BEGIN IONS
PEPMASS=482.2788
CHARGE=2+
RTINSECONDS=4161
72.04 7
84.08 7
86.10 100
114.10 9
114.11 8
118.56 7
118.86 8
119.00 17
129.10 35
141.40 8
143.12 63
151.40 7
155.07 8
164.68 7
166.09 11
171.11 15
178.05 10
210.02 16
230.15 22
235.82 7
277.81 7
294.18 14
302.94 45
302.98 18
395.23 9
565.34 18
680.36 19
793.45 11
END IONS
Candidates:
1) GLIDGLTKF - almost certain
Calculated monoisotopic mass: 962.5437 Da
Intensity explained: 56%
Cleavages seen: 6 of 8
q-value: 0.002
Measured neutral mass: 962.543 Da
Order taken from the database: G1-L2, G5-L6
Peaks accounted for: {"y1": 166.09, "y2": 294.18, "y3": 395.23, "y5": 565.34, "y6": 680.36, "y7": 793.45, "b2": 171.11, "a2": 143.12, "internal TK": 230.15, "imm K-NH3": 84.08, "imm L/I": 86.10}

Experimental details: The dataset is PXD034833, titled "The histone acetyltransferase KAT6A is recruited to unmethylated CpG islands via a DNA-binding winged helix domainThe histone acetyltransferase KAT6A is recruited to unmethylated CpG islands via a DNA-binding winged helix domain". The sample under study is from Homo sapiens. Conditions of this sample: strain: HEK293; material: cells; extract: FLAG immunoprecipitation. Cleaved with trypsin. Instrument: Q Exactive HF, HCD.